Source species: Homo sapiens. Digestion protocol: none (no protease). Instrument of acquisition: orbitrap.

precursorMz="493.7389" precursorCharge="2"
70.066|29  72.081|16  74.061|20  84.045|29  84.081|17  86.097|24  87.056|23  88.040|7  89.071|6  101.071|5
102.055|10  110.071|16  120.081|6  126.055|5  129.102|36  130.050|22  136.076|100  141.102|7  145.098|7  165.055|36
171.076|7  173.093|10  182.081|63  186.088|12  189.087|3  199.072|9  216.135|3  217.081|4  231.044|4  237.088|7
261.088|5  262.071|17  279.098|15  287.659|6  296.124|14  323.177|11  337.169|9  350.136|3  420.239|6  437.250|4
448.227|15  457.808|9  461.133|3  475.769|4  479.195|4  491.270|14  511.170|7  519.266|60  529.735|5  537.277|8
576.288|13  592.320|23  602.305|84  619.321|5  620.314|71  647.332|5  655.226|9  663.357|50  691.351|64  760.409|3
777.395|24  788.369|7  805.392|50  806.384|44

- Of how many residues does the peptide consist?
  It has 9 residues.

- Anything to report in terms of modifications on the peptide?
  Nope.

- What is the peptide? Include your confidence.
  RYGAATANY 99%

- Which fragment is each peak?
  - 74.06: Imm-T
- 87.06: Imm-N
- 136.08: Imm-Y
- 145.10: internal AT-CO
- 173.09: internal AT
- 182.08: y1
- 186.09: internal AN
- 279.10: y2-NH3
- 296.12: y2
- 350.14: y3-NH3
- 448.23: b4
- 491.27: a5
- 519.27: b5
- 592.32: a6
- 602.31: b6-H2O
- 620.31: b6
- 663.36: a7
- 691.35: b7
- 777.40: a8
- 788.37: b8-NH3
- 805.39: b8

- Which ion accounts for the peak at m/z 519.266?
  The identity of the m/z 519.266 peak is b5: the first 5 residues (RYGAA), charge 1+.